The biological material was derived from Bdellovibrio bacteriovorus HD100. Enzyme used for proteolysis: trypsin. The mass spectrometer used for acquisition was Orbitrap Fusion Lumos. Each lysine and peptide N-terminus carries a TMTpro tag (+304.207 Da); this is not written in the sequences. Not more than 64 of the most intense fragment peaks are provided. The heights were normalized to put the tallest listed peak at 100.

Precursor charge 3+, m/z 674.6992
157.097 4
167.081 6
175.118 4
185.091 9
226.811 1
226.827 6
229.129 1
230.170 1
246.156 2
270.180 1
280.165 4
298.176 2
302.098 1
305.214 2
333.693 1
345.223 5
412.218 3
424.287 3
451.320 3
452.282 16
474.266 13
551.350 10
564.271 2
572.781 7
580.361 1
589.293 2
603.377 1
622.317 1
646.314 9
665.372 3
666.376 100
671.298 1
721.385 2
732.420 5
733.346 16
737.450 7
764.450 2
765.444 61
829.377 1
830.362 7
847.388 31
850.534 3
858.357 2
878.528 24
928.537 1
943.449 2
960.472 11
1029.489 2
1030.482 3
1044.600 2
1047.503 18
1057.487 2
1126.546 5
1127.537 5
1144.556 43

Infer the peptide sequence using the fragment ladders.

The precursor m/z of 674.6992 at charge 3+ translates to a neutral mass of 2021.076 Da.

y ions: C-terminus first, starting mass water plus a proton (19.018):
y1 175.118: +156.100 = R
y2 246.156: +71.038 = A
y3 345.223: +99.067 = V
y4 474.266: +129.043 = E
y5 589.293: +115.027 = D
y6 646.314: +57.021 = G
y7 733.346: +87.032 = S
y8 847.388: +114.042 = N
y9 960.472: +113.084 = L/I
y10 1047.503: +87.031 = S
y11 1144.556: +97.053 = P
MH+ - last y ion: 877.53 = residues left unassigned

b series, read from the N-terminus, starting from a proton (1.007):
b1 452.282: +451.275 = F with the terminal +304.21
b2 551.350: +99.068 = V
b3 666.376: +115.026 = D
b4 765.444: +99.068 = V
b5 878.528: +113.084 = L/I

The match is FVDVLPSINSGDEVAR (calculated mass 2021.075 Da). The ladders do not distinguish L from I.

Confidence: high
Labelled peaks:
y1 175.118
y2 246.156
y3 345.223
y4 474.266
y5 589.293
y6 646.314
y7 733.346
y8 847.388
y9 960.472
y10 1047.503
y11 1144.556
y11^2 572.781
b1 452.282
b2 551.350
b3 666.376
b4 765.444
b5 878.528
y2-NH3 229.129
y8-H2O 829.377
y8-NH3 830.362
y9-NH3 943.449
y10-H2O 1029.489
y10-NH3 1030.482
y11-H2O 1126.546
y11-NH3 1127.537
y11-NH3^2 564.271
b7-H2O 1044.600
a1 424.287
a4 737.450
a5 850.534
int PS-CO 157.097
int PS-H2O 167.081
int PS 185.091
int LPS-H2O 280.165
int LPS 298.176
int GDE 302.098
int PSIN 412.218
tag ion 305.214